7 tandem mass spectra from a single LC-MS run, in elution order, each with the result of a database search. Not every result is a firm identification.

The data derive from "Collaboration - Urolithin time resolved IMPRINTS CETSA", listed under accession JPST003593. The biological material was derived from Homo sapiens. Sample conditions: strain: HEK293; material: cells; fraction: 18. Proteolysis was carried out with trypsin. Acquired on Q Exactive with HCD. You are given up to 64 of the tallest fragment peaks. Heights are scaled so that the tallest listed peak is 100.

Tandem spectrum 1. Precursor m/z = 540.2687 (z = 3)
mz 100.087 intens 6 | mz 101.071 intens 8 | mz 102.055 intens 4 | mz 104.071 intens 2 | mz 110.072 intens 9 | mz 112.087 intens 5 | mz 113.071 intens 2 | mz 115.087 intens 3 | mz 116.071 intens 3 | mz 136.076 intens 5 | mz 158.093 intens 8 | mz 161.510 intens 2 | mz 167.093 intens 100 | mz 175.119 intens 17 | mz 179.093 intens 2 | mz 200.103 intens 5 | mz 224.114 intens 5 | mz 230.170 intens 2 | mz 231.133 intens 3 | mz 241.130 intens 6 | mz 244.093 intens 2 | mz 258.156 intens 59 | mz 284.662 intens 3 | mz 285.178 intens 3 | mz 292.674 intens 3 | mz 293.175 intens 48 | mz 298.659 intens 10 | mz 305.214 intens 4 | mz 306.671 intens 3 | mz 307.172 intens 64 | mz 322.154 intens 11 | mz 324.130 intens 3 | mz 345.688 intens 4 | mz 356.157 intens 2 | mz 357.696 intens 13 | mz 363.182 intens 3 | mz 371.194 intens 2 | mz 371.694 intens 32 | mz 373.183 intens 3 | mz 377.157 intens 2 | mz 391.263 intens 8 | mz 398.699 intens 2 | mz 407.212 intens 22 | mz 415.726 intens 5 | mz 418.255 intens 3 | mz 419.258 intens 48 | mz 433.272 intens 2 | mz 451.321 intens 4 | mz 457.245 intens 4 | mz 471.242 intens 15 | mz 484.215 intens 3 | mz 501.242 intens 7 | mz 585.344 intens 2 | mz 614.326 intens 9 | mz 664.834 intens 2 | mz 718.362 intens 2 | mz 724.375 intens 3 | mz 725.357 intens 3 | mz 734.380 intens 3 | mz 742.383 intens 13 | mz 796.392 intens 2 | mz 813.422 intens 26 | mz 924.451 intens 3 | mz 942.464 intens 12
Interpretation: [TMTpro]-NH[Carbamidomethyl]EAQIQDM[Oxidation]R (90%)
Modified residues: a TMTpro tag on the N-terminus, carbamidomethylation on H2 and oxidation on M9; Stretches of unproven order: I6-D8
Fragment annotation:
175.12,y1
322.15,y2
419.26,b1
307.17,b2^2
742.38,b3
371.69,b3^2
813.42,b4
407.21,b4^2
471.24,b5^2
158.09,y1-NH3
258.16,y2-CH4SO
373.18,y3-CH4SO
501.24,y4-CH4SO
614.33,y5-CH4SO
942.46,y8-CH4SO
298.66,b2-NH3^2
724.38,b3-H2O
725.36,b3-NH3
363.18,b3-NH3^2
796.39,b4-NH3
398.70,b4-NH3^2
924.45,b5-NH3
391.26,a1
585.34,a2
200.10,AQ internal
244.09,QD internal
324.13,H[Carbamidomethyl]E internal
101.07,imm Q
102.06,imm E
110.07,imm H
112.09,imm R-NH3
305.21,cleaved tag

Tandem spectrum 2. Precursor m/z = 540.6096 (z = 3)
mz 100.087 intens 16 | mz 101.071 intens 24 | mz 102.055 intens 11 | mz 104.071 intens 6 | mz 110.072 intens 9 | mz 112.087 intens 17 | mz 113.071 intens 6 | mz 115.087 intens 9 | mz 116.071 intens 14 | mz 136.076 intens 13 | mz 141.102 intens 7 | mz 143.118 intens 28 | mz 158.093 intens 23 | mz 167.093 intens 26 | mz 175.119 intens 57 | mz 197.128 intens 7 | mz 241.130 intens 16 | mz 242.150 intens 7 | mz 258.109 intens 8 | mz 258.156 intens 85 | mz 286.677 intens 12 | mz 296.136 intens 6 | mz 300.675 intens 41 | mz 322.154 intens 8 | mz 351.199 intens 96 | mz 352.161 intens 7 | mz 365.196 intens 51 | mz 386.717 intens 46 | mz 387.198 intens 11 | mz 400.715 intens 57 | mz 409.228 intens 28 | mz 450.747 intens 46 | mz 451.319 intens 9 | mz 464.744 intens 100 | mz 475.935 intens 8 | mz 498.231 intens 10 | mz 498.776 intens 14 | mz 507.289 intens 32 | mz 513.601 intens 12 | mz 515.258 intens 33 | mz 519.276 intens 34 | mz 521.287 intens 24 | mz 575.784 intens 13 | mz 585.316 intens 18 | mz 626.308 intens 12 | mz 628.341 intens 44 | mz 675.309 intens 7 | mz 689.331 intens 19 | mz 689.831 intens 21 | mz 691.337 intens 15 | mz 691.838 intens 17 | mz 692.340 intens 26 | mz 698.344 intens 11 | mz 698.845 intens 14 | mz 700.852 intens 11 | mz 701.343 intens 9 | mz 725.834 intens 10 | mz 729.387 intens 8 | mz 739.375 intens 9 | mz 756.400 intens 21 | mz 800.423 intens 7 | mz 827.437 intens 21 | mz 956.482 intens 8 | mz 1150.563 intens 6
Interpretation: [TMTpro]-TH[Carbamidomethyl]EAQIQEM[Oxidation]R (75%)
Fragment annotation:
175.12,y1
322.15,y2
692.34,y5
300.68,b2^2
729.39,b3
365.20,b3^2
800.42,b4
400.72,b4^2
464.74,b5^2
521.29,b6^2
585.32,b7^2
158.09,y1-NH3
258.16,y2-CH4SO
387.20,y3-CH4SO
515.26,y4-CH4SO
628.34,y5-CH4SO
675.31,y5-NH3
756.40,y6-CH4SO
827.44,y7-CH4SO
956.48,y8-CH4SO
1150.56,y9-CH4SO
519.28,precursor-CH4SO^3
101.07,imm Q
102.06,imm E
110.07,imm H
112.09,imm R-NH3

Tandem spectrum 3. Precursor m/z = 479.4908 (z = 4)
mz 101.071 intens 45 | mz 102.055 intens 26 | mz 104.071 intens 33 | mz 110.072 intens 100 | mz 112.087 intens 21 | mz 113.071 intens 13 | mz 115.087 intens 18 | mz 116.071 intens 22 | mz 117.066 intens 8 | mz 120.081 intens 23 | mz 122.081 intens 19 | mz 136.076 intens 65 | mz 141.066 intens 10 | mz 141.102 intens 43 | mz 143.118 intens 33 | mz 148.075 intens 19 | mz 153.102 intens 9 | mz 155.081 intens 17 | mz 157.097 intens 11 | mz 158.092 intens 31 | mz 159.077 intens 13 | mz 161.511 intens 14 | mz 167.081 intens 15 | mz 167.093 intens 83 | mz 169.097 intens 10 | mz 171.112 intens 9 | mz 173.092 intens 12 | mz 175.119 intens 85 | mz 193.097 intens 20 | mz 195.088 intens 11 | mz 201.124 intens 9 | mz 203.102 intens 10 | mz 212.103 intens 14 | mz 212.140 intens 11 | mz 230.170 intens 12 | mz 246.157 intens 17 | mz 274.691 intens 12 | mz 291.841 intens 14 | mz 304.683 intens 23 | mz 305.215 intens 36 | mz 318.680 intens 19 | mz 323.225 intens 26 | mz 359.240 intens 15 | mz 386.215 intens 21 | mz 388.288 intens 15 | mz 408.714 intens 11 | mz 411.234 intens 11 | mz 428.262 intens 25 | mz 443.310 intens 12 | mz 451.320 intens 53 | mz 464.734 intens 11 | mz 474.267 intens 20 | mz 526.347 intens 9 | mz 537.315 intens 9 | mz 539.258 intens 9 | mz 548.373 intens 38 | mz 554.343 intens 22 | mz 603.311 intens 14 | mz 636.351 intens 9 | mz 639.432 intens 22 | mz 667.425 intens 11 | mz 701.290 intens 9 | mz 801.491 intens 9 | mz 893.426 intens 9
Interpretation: [TMTpro]-HH[Carbamidomethyl]YEQQQEDLAR (45%) or [TMTpro]-H[Carbamidomethyl]HYEQQQEDLAR (30%)
Fragment annotation under the best match:
175.12,y1
246.16,y2
359.24,y3
474.27,y4
603.31,y5
636.35,b2
318.68,b2^2
464.73,b4^2
158.09,y1-NH3
101.07,imm Q
102.06,imm E
110.07,imm H
112.09,imm R-NH3
136.08,imm Y
305.22,cleaved tag

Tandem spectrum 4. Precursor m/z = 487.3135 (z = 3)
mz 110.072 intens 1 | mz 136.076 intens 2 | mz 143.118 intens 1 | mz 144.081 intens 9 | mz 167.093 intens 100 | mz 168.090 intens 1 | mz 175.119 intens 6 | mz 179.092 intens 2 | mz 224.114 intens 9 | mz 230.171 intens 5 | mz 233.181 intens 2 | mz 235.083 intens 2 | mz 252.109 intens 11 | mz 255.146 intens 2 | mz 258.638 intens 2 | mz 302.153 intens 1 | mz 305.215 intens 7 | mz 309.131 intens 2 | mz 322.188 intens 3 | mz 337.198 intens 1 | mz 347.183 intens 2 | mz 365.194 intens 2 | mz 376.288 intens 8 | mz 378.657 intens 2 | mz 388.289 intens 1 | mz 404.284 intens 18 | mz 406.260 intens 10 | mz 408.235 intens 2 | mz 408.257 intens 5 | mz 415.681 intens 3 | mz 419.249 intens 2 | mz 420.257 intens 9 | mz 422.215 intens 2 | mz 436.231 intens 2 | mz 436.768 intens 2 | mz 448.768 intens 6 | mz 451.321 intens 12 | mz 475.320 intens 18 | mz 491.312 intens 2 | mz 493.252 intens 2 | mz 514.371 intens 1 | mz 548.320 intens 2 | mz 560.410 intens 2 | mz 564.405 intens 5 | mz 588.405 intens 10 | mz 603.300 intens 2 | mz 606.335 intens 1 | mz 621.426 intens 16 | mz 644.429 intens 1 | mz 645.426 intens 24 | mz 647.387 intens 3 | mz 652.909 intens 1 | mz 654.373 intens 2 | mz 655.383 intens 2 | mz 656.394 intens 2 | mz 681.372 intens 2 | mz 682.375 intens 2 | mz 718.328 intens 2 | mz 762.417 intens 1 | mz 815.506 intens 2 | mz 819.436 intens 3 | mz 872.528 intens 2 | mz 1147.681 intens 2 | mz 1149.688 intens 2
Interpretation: [TMTpro]-VALGH[Carbamidomethyl]GLK[TMTpro] (90%)
Modified residues: a TMTpro tag on the N-terminus, carbamidomethylation on H5 and a TMTpro tag on K8; Stretches of unproven order: none
Fragment annotation:
451.32,y1
564.41,y2
621.43,y3
815.51,y4
408.26,y4^2
872.53,y5
436.77,y5^2
404.28,b1
475.32,b2
588.41,b3
645.43,b4
420.26,b5^2
448.77,b6^2
376.29,a1
560.41,a3
309.13,GH[Carbamidomethyl]G internal
365.19,LGH[Carbamidomethyl] internal
422.22,LGH[Carbamidomethyl]G internal
436.23,ALGH[Carbamidomethyl] internal
110.07,imm H
305.22,cleaved tag

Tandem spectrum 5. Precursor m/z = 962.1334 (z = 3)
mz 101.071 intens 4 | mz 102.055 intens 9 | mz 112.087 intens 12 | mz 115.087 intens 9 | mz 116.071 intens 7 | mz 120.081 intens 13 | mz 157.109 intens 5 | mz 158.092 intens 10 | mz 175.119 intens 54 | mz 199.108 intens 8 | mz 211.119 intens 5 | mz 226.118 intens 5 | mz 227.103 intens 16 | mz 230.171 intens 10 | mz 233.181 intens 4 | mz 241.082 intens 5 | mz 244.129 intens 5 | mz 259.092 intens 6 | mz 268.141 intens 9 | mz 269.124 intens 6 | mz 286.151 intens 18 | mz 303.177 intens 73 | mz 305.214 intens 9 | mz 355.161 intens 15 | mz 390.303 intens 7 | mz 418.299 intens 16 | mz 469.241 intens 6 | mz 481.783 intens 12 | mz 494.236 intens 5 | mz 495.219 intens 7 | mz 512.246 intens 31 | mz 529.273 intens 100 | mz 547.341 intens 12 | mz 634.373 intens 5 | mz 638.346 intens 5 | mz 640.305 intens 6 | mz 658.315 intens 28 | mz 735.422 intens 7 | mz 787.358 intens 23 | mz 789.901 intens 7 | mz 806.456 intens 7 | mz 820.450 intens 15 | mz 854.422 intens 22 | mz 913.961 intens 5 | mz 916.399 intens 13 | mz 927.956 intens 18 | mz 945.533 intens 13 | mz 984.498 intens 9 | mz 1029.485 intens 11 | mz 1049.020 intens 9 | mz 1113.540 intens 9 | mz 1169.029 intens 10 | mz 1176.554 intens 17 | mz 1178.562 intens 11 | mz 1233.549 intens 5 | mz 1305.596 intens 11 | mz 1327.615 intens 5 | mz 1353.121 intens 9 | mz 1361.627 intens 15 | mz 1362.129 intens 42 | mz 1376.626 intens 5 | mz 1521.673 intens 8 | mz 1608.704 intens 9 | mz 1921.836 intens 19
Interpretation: [TMTpro]-LESTARPSESSEEFLEEEPEQR at M+1 (99%)
Modified residues: a TMTpro tag on the N-terminus; Stretches of unproven order: P7-E9, S11-E12, P19-E20
Fragment annotation:
175.12,y1
303.18,y2
529.27,y4
658.32,y5
787.36,y6
916.40,y7
1029.49,y8
1176.55,y9
1305.60,y10
1521.67,y12
1608.70,y13
1921.84,y16
1169.03,y20^2
1233.55,y21^2
418.30,b1
547.34,b2
634.37,b3
735.42,b4
806.46,b5
481.78,b6^2
638.35,b9^2
789.90,b12^2
854.42,b13^2
927.96,b14^2
984.50,b15^2
1049.02,b16^2
1113.54,b17^2
157.11,y1-H2O
158.09,y1-NH3
286.15,y2-NH3
512.25,y4-NH3
640.31,y5-H2O
945.53,b6-NH3
390.30,a1
199.11,EP-CO internal
227.10,EP internal
241.08,EE-H2O internal
259.09,EE internal
355.16,PEQ internal
101.07,imm Q
102.06,imm E
112.09,imm R-NH3
120.08,imm F
305.21,cleaved tag

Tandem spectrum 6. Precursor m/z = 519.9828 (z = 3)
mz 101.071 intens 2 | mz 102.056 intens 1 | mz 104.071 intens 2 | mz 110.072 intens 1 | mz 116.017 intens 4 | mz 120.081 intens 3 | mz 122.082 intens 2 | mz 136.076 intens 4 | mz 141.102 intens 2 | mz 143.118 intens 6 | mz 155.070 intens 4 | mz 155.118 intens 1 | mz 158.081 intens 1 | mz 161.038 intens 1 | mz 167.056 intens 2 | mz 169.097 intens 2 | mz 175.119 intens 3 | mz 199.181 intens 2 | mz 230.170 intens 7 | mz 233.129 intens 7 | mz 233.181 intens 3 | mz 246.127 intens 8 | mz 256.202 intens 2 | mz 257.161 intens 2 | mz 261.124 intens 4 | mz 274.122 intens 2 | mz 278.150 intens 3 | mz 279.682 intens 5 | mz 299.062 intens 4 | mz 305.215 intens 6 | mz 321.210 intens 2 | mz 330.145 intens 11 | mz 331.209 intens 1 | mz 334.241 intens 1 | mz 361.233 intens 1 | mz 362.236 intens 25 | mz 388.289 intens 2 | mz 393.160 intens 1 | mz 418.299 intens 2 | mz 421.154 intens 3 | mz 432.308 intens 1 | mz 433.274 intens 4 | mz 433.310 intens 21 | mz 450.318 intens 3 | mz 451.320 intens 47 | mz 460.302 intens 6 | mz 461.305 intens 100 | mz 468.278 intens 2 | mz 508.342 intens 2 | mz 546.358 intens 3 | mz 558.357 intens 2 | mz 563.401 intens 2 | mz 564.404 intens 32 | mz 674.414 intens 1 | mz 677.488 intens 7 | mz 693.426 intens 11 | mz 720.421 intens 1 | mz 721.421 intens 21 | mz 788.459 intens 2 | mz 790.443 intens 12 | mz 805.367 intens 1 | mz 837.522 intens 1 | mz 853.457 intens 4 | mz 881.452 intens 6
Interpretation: [TMTpro]-GVPYC[Carbamidomethyl]IIK[TMTpro] (99%)
Modified residues: a TMTpro tag on the N-terminus, carbamidomethylation on C5 and a TMTpro tag on K8; Stretches of unproven order: none
Fragment annotation:
451.32,y1
564.40,y2
677.49,y3
837.52,y4
362.24,b1
461.31,b2
558.36,b3
721.42,b4
881.45,b5
334.24,a1
433.31,a2
693.43,a4
853.46,a5
233.13,PY-CO internal
246.13,C[Carbamidomethyl]I-CO internal
261.12,PY internal
274.12,C[Carbamidomethyl]I internal
421.15,PYC[Carbamidomethyl] internal
136.08,imm Y
305.22,cleaved tag

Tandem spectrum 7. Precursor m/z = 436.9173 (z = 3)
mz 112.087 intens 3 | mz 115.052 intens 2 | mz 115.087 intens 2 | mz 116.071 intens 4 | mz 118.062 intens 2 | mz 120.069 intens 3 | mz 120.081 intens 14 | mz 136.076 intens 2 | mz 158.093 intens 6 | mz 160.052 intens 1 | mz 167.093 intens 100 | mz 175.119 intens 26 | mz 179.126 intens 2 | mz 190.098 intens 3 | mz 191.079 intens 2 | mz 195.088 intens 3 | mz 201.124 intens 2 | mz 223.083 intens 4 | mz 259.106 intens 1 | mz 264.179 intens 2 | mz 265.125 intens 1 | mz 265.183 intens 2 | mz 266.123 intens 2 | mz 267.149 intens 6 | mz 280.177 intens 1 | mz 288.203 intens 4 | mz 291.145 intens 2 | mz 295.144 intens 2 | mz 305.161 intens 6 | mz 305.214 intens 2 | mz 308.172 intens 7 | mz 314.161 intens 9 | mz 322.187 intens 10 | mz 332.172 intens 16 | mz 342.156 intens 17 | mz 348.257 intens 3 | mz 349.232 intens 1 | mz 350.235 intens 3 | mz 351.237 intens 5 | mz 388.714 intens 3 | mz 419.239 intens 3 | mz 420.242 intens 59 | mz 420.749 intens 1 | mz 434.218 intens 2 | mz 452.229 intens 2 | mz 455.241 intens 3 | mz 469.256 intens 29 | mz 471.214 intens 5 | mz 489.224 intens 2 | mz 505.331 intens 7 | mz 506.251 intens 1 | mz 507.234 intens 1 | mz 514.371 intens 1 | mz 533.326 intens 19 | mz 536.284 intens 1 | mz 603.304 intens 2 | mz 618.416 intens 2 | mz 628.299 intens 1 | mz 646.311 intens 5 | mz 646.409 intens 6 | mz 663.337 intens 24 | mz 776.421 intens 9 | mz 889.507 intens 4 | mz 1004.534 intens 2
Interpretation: [TMTpro]-DIIH[Carbamidomethyl]FFR (90%)
Modified residues: a TMTpro tag on the N-terminus and carbamidomethylation on H4; Stretches of unproven order: none
Fragment annotation:
175.12,y1
322.19,y2
469.26,y3
663.34,y4
332.17,y4^2
776.42,y5
388.71,y5^2
889.51,y6
420.24,b1
533.33,b2
646.41,b3
420.75,b4^2
158.09,y1-NH3
305.16,y2-NH3
452.23,y3-NH3
646.31,y4-NH3
505.33,a2
618.42,a3
267.15,FF-CO internal
280.18,IH[Carbamidomethyl]-CO internal
295.14,FF internal
308.17,IH[Carbamidomethyl] internal
314.16,H[Carbamidomethyl]F-CO internal
342.16,H[Carbamidomethyl]F internal
455.24,IH[Carbamidomethyl]F internal
489.22,H[Carbamidomethyl]FF internal
112.09,imm R-NH3
120.08,imm F
305.21,cleaved tag